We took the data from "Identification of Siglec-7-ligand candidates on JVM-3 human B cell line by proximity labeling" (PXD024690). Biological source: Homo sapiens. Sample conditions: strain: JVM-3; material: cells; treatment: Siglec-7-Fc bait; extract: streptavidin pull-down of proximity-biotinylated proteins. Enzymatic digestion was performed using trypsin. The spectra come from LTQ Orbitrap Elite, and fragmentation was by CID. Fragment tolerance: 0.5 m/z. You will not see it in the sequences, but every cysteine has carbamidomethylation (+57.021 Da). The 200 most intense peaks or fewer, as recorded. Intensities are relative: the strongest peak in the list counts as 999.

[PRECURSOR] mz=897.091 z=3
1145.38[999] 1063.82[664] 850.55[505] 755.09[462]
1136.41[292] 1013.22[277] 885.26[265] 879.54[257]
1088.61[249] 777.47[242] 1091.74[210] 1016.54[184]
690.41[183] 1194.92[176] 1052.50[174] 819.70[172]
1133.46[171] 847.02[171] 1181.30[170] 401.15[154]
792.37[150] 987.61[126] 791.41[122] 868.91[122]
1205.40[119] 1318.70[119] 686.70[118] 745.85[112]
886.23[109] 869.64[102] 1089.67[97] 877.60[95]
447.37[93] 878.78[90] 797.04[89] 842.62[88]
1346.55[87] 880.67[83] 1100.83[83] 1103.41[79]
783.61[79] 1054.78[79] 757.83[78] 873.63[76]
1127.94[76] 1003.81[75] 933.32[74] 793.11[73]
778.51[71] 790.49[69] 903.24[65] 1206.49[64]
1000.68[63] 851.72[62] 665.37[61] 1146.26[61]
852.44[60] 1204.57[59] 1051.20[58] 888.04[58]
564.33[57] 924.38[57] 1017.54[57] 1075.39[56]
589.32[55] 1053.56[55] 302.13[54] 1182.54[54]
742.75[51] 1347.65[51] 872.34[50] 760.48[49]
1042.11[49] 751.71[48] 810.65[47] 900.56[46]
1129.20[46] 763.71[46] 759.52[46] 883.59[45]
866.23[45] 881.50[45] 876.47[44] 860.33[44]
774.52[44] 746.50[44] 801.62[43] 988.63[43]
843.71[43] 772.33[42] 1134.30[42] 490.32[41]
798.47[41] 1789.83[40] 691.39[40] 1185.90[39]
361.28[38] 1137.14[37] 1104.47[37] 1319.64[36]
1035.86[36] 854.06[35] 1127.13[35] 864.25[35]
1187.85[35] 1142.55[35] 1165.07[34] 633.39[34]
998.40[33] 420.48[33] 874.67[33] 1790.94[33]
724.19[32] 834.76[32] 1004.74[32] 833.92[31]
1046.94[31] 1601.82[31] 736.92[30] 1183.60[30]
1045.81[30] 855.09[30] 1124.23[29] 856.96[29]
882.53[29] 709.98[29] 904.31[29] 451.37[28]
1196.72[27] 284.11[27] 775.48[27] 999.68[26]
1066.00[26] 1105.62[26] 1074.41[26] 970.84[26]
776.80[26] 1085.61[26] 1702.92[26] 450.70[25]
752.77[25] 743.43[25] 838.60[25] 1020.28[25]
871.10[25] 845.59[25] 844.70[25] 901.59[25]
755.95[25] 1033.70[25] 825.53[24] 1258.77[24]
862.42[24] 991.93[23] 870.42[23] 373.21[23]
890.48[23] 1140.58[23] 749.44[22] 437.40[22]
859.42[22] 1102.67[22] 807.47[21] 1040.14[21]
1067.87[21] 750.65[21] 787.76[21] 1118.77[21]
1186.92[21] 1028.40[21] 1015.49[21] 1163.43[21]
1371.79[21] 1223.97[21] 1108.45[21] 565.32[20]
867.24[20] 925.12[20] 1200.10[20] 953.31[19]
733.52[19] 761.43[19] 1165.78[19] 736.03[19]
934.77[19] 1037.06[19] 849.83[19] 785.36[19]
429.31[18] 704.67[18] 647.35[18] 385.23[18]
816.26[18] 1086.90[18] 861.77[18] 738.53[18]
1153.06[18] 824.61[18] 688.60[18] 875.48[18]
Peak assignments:
361.28 y2
490.32 y3
589.32 y4
690.41 y5
900.56 y7
987.61 y8
1088.61 y9
1371.79 y12
686.70 y12(2+)
755.09 y13(2+)
819.70 y14(2+)
868.91 y15(2+)
1013.22 y17(2+)
1063.82 y18(2+)
1145.38 y19(2+)
1194.92 y20(2+)
797.04 y20(3+)
302.13 b3
401.15 b4
564.33 b5
665.37 b6
1052.50 b9
1318.70 b11
1601.82 b14
1789.83 b16
1100.83 b20(2+)
284.11 b3-H2O
792.37 b14-H2O(2+)
1091.74 b20-H2O(2+)
565.32 b5 isotope
691.39 y5 isotope
901.59 y7 isotope
988.63 y8 isotope
1053.56 b9 isotope
1089.67 y9 isotope
1319.64 b11 isotope
1790.94 b16 isotope
Sequence: (fo)-SGEVYTCQVEHPSVTSPLTVEWR
ID confidence: likely
Other candidates: S(fo)GEVYTCQVEHPSVTSPLTVEWR - unlikely
Observed mass: 2688.251 Da